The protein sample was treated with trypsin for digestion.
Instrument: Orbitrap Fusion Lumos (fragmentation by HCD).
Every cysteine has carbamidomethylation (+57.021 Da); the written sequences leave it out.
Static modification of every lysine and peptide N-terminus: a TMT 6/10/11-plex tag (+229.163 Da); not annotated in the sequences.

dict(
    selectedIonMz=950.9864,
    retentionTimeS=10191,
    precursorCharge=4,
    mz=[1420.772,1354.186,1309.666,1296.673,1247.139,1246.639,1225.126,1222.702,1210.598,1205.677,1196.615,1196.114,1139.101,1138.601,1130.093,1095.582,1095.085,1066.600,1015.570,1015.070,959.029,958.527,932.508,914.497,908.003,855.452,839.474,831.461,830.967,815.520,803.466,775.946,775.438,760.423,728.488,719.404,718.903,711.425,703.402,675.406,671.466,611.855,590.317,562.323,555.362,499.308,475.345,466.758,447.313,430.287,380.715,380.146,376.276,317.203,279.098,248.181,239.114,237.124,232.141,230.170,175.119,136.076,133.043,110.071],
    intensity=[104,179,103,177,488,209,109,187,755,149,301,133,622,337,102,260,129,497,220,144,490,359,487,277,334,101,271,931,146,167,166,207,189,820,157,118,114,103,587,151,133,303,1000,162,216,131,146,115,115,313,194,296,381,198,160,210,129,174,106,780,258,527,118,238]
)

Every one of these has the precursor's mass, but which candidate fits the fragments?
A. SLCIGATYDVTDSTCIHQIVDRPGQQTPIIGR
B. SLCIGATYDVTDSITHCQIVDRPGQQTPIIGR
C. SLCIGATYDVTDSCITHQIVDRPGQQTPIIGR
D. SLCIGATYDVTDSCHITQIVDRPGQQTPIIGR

Answer: C, SLCIGATYDVTDSCITHQIVDRPGQQTPIIGR. Matched b and y ions by option: 24 for A, 23 for B, 26 for C and 24 for D.

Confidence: confident
Assigned peaks: 175.119 = y1, 232.141 = y2, 555.362 = y5, 1066.600 = y10, 1222.702 = y11, 611.855 = y11++, 718.903 = y13++, 775.438 = y14++, 839.474 = y15++, 908.003 = y16++, 958.527 = y17++, 1015.070 = y18++, 1095.085 = y19++, 1138.601 = y20++, 1196.114 = y21++, 1246.639 = y22++, 317.203 = b1, 430.287 = b2, 590.317 = b3, 703.402 = b4, 760.423 = b5, 831.461 = b6, 932.508 = b7, 1095.582 = b8, 1210.598 = b9, 1309.666 = b10, 1205.677 = y11-NH3, 830.967 = y15-NH3++, 1130.093 = y20-NH3++, 914.497 = b7-H2O, 562.323 = a3, 675.406 = a4, 803.466 = a6, 239.114 = internal-TH, 279.098 = internal-YD, 380.146 = internal-TYD, 110.071 = immonium H, 133.043 = immonium C(cam), 136.076 = immonium Y, 230.170 = cleaved tag, 719.404 = y13++ isotope, 775.946 = y14++ isotope, 959.029 = y17++ isotope, 1015.570 = y18++ isotope, 1139.101 = y20++ isotope, 1196.615 = y21++ isotope, 1247.139 = y22++ isotope